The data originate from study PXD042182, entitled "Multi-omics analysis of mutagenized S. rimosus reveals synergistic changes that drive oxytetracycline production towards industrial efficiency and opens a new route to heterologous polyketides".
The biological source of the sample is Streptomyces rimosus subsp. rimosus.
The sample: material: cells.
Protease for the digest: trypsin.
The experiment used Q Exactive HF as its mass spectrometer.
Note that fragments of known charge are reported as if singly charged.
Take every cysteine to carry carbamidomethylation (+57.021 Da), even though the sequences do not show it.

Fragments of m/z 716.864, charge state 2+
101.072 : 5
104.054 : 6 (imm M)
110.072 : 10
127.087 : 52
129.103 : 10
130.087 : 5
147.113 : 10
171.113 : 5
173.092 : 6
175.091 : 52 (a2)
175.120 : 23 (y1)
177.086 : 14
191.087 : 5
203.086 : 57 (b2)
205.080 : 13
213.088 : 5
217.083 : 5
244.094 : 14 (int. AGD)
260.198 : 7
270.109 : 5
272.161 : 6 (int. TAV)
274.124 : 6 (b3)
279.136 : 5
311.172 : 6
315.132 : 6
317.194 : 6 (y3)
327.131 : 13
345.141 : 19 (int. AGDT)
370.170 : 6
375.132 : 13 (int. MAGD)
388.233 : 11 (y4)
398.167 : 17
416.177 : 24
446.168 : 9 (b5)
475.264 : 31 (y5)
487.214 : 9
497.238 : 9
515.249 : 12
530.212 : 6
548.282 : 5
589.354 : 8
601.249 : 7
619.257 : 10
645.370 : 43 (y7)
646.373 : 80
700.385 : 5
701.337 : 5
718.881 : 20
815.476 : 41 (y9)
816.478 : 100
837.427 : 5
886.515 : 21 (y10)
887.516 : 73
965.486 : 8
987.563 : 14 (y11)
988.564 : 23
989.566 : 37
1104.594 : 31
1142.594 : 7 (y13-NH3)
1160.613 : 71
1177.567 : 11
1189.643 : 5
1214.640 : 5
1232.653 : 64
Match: AMAGDTAVAGLSAAAR
Estimated probability: 99%
Modified residues: none; Chemical formula: C58H101N19O21S; Calculated mass: 1431.7140 Da; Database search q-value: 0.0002; Protein: 27 kDa antigen Cfp30B (SRIMR7_36310, A0ABY3ZE21); Order not shown by the fragments: A1-M2, G4-D5, V8-A9, G10-L11